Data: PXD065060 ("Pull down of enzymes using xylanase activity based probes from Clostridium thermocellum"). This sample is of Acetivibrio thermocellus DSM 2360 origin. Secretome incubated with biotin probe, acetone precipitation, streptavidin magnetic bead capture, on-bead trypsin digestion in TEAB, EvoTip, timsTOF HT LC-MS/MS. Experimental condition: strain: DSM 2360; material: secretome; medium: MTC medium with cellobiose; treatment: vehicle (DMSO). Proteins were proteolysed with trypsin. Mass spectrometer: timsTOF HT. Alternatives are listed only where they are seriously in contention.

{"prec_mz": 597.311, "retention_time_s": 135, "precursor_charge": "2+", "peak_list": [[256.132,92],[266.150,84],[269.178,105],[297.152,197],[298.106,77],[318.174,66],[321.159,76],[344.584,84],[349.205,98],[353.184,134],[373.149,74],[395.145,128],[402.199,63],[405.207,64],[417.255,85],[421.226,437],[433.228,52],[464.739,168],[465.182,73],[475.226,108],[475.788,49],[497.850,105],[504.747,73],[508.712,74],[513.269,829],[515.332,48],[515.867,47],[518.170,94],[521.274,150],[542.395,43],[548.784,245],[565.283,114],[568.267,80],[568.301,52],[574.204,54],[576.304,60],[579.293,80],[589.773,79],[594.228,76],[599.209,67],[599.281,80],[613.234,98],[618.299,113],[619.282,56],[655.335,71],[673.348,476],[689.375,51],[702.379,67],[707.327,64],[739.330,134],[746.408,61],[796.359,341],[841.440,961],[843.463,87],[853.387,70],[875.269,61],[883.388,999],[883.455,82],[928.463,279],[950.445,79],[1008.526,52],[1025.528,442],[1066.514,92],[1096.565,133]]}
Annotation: y8 at 841.440 | y10++ at 513.269 | y6 at 673.348 | y10 at 1025.528 | y8++ at 421.226 | y9 at 928.463 | y11++ at 548.784 | y9++ at 464.739 | b6 at 521.274 | b4 at 353.184 | y11 at 1096.565 | int. APS at 256.132 | b3 at 266.150 | y10-NH3++ at 504.747 | y6-H2O at 655.335 | y5 at 576.304 | b8 at 689.375
Candidates:
#1 PAPSPAPAQETK (confidence 99%)
Mods: none
Formula: C52H84N14O18
Theoretical neutral mass: 1192.6088 Da
Bonds covered: 7 of 11
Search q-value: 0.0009
Protein: Biotin/lipoyl attachment domain-containing protein (Cthe_0700, A3DDA6)
Taxon: Acetivibrio thermocellus
Stretches of unproven order: P5-A6, Q9-K12